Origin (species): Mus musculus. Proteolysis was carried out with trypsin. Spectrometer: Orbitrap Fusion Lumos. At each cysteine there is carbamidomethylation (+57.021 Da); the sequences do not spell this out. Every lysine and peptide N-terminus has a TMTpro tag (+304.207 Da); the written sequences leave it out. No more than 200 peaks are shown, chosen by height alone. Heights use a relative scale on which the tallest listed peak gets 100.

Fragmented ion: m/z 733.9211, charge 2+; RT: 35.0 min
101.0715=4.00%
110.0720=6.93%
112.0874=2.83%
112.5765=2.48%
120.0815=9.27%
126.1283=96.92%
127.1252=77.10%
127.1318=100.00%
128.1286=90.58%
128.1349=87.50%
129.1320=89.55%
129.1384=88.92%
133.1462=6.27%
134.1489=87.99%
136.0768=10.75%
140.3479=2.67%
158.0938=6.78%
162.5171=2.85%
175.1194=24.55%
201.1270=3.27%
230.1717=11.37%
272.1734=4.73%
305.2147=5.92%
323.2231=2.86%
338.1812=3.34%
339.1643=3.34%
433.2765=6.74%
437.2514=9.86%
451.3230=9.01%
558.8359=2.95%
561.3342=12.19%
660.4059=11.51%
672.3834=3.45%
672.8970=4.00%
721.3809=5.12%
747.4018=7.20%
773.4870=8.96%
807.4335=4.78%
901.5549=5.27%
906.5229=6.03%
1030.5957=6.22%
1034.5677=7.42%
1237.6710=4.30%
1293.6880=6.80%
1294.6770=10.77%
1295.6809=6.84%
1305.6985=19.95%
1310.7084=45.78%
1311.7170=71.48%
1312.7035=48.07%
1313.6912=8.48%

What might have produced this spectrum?
#1 QQVLQEVYR: 99%

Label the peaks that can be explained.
{"175.1194": "y1", "338.1812": "y2", "437.2514": "y3", "807.4335": "y6", "906.5229": "y7", "1034.5677": "y8", "433.2765": "b1", "561.3342": "b2", "660.4059": "b3", "773.4870": "b4", "901.5549": "b5", "1030.5957": "b6", "158.0938": "y1-17", "339.1643": "y5-17(2+)", "101.0715": "imm(Q)", "112.0874": "imm(R-17)", "136.0768": "imm(Y)", "305.2147": "tag ion", "126.1283": "reporter", "127.1252": "reporter", "127.1318": "reporter", "128.1286": "reporter", "128.1349": "reporter", "129.1320": "reporter", "129.1384": "reporter", "133.1462": "reporter", "134.1489": "reporter"}

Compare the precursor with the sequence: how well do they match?
Expected m/z 733.9180; deviation +4.3 ppm.

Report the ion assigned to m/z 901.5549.
The peak at m/z 901.5549 is b5: the first 5 residues (QQVLQ), charge 1+.

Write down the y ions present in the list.
y1, y2, y3, y6, y7 and y8.

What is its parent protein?
Arsenite methyltransferase (As3mt, Q91WU5), residues 166 to 174.